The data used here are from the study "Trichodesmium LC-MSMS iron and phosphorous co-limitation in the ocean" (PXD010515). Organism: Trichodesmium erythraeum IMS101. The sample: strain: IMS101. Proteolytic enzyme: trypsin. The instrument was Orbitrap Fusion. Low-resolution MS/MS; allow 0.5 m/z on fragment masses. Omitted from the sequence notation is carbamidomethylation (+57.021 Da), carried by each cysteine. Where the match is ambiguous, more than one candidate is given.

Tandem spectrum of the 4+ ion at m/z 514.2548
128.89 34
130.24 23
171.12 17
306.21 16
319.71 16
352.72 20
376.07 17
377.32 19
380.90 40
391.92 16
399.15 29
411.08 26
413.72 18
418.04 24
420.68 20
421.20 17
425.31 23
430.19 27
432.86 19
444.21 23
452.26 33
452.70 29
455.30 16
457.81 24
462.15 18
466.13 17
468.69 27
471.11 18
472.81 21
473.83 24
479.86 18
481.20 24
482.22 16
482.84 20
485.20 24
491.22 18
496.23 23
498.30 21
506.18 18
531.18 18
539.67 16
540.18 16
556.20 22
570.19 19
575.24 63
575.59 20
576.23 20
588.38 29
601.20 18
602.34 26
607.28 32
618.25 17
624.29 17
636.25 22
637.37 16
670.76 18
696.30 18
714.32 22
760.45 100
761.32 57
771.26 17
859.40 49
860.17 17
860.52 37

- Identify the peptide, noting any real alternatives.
  M[Oxidation]SGGDHLHSGTVVGKLEGEK (prob. 99%)

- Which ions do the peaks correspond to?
  y4 (462.15) | y5 (575.24) | y7 (760.45) | y7(2+) (380.90) | y8 (859.40) | y12(2+) (602.34) | y13(2+) (670.76) | y18(3+) (607.28) | b6 (601.20) | b7 (714.32) | b10(2+) (498.30) | y4-18 (444.21) | b7-18 (696.30) | y7 13C (761.32)

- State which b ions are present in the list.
  b6, b7 and b10.